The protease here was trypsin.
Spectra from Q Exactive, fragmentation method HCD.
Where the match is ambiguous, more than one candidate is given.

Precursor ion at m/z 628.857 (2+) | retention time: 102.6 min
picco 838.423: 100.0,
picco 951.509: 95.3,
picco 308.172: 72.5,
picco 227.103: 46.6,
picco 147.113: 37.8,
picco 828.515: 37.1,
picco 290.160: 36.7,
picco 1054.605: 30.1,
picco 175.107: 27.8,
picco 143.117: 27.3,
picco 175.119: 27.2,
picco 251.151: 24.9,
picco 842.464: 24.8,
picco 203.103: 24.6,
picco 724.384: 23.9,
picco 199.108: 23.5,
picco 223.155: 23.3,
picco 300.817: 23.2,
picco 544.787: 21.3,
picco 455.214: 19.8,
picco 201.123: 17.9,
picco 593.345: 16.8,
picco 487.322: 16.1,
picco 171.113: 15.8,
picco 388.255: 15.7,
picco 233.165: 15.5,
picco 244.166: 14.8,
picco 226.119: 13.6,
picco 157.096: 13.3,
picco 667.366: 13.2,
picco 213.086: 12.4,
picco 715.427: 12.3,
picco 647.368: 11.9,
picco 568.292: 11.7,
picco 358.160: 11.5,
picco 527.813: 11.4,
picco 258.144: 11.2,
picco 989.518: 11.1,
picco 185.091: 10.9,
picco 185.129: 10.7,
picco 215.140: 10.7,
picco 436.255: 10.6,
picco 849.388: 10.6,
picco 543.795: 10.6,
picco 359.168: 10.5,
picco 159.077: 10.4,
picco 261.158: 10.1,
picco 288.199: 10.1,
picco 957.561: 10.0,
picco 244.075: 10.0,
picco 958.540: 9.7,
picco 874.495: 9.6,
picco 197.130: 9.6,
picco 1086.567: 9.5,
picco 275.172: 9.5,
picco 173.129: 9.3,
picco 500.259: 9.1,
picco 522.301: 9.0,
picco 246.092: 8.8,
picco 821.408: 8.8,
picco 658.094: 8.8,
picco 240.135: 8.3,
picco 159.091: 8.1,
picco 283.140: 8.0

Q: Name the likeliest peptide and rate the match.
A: TTPELDIVLQK
Probability: 0.99

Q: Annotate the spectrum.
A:
y(1) 147.113
y(2) 275.172
y(3) 388.255
y(4) 487.322
y(6) 715.427
y(7) 828.515
y(8) 957.561
y(9) 1054.605
y(9)²⁺ 527.813
b(2) 203.103
y(2)-NH3 258.144
b(2)-H2O 185.091
a(2) 175.107
internal ELD 358.160
internal PELD 455.214
internal PELDIV 667.366
Probable co-eluting peptide: GLHLNMAFISR/2 at m/z 629.84, with b(2) 171.113, y(1) 175.119, b(3) 308.172, y(4) 522.301, y(6) 724.384, y(7) 838.423, y(8) 951.509